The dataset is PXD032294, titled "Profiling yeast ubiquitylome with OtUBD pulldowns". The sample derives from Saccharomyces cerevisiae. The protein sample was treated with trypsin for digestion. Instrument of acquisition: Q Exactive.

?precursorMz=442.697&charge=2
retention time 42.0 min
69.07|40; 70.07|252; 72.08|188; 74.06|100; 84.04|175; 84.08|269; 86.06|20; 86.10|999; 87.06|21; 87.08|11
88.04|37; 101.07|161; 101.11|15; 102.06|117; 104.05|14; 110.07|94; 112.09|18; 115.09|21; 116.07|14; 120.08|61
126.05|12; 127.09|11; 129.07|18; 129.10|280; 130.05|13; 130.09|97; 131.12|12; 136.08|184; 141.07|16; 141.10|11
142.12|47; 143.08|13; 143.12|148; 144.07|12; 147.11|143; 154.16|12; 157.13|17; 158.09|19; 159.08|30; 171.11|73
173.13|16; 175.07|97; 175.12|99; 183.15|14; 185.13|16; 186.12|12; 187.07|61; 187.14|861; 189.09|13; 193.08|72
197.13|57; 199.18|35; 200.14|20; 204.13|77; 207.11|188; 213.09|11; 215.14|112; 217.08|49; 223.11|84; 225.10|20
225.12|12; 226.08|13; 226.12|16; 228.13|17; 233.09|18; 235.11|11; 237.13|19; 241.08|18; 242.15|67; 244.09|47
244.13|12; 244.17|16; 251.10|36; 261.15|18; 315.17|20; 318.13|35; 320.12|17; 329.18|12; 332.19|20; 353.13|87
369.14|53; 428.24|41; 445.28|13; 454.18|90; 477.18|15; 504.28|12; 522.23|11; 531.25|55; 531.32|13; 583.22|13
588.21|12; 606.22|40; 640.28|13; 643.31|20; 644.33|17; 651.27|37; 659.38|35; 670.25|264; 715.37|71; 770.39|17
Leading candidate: TISETC[+45.9877]GK
Conf.: almost certain, 99%
Chemical formula: C34H61N9O14S2 | Explained intensity: 55% | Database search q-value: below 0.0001 | Protein: DNA ligase 1 (CDC9, P04819) | Position in protein: 217-224
Annotation:
m/z 74.06: a1
m/z 84.04: imm. E-H2O
m/z 84.08: imm. K-NH3
m/z 86.10: imm. L/I
m/z 101.11: imm. K
m/z 102.06: imm. E
m/z 129.10: y1-H2O
m/z 130.09: y1-NH3
m/z 147.11: y1
m/z 186.12: y2-H2O
m/z 187.14: a2
m/z 189.09: internal SE-CO
m/z 197.13: b2-H2O
m/z 204.13: y2
m/z 215.14: b2
m/z 217.08: internal SE
m/z 318.13: internal SET
m/z 353.13: y3
m/z 454.18: y4
m/z 583.22: y5
m/z 670.25: y6